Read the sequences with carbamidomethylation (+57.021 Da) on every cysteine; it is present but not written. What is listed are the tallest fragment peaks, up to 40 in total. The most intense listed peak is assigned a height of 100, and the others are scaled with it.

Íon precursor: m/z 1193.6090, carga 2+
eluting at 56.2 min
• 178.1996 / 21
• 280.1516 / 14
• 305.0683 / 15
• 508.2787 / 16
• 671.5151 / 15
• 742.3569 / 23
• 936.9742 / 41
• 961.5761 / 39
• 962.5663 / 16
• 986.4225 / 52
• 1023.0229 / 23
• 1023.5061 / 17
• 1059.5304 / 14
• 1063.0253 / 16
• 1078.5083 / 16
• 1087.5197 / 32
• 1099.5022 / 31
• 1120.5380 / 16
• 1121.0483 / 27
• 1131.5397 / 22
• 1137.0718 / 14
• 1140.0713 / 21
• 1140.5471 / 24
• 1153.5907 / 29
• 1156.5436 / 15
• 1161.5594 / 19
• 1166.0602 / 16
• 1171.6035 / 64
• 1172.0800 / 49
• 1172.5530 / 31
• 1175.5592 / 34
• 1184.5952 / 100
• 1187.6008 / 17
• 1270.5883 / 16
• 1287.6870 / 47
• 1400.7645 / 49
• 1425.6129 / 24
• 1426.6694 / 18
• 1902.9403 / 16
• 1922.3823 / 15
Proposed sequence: IVEGDLDEDLPNDLRALFVDK
How sure: confident, 99%
PTMs: none | Theoretical neutral mass: 2385.2064 Da | Precursor mass error: -1.2 ppm | Intensity explained: 52% | Observed mass: 2385.203 Da | Order not shown by the fragments: G4-D5, L6-D7, E8-D9, P11-D13, L14-L17, F18-V19
Fragment ions:
• 178.1996 / 21 (?)
• 280.1516 / 14 (?)
• 305.0683 / 15 (?)
• 508.2787 / 16 (y4)
• 671.5151 / 15 (?)
• 742.3569 / 23 (b7)
• 936.9742 / 41 (y16^2)
• 961.5761 / 39 (y8)
• 962.5663 / 16 (?)
• 986.4225 / 52 (b9)
• 1023.0229 / 23 (y18^2)
• 1023.5061 / 17 (?)
• 1059.5304 / 14 (?)
• 1063.0253 / 16 (b19^2)
• 1078.5083 / 16 (y19-H2O^2)
• 1087.5197 / 32 (y19^2)
• 1099.5022 / 31 (b10)
• 1120.5380 / 16 (b20^2)
• 1121.0483 / 27 (b20^2 iso1)
• 1131.5397 / 22 (?)
• 1137.0718 / 14 (y20^2)
• 1140.0713 / 21 (?)
• 1140.5471 / 24 (?)
• 1153.5907 / 29 (?)
• 1156.5436 / 15 (?)
• 1161.5594 / 19 (?)
• 1166.0602 / 16 (?)
• 1171.6035 / 64 (?)
• 1172.0800 / 49 (?)
• 1172.5530 / 31 (?)
• 1175.5592 / 34 (?)
• 1184.5952 / 100 (parent-H2O^2)
• 1187.6008 / 17 (?)
• 1270.5883 / 16 (?)
• 1287.6870 / 47 (y11)
• 1400.7645 / 49 (y12)
• 1425.6129 / 24 (b13)
• 1426.6694 / 18 (?)
• 1902.9403 / 16 (?)
• 1922.3823 / 15 (?)

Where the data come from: The sample: run type: standard. Fragmentation mode: HCD. Origin: chemical peptide synthesis.